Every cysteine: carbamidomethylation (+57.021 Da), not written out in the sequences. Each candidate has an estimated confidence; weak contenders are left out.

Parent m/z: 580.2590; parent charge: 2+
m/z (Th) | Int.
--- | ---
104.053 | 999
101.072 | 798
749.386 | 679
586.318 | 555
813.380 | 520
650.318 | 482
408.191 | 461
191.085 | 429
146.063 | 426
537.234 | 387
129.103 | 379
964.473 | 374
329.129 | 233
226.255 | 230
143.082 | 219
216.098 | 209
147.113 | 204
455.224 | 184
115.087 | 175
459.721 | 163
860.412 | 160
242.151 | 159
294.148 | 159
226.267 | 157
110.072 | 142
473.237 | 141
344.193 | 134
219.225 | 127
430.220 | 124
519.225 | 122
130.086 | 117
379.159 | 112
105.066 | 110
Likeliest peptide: MSQYLENM(ox)K (high, 99%)
Modifications: oxidation on M8; Molecular formula: C48H78N12O17S2; Calculated mass: 1158.5049 Da; Error: -1.3 ppm; Share of listed intensity explained: 76%; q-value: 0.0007; Measured neutral mass: 1158.503 Da
Ion assignments:
imm Q: 101.07
imm M: 104.05
y1-H2O: 129.10
y1-NH3: 130.09
y1: 147.11
a2: 191.09
int. SQ: 216.10
y2: 294.15
b3-H2O: 329.13
y3-CH4SO: 344.19
int. SQY: 379.16
y3: 408.19
y4-CH4SO: 473.24
y4-H2O: 519.23
y4: 537.23
y5-CH4SO: 586.32
y5: 650.32
y6-CH4SO: 749.39
y6: 813.38
y8-CH4SO: 964.47

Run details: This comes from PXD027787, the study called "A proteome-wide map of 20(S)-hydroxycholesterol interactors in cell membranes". Origin (species): Mus musculus. Biotinylated probe pulldowns from NIH3T3 cell lysates; on-bead reduction, alkylation and trypsin digestion; C18 stage-tip desalting; TMT6/TMT10 labelling or label-free; Orbitrap Eclipse with real-time search and Q Exactive HF. Conditions of this sample: strain: NIH3T3; material: cell lysate; extract: biotinylated 20(S)-hydroxycholesterol probe pulldown. enzyme=trypsin. Ion dissociation was performed by HCD.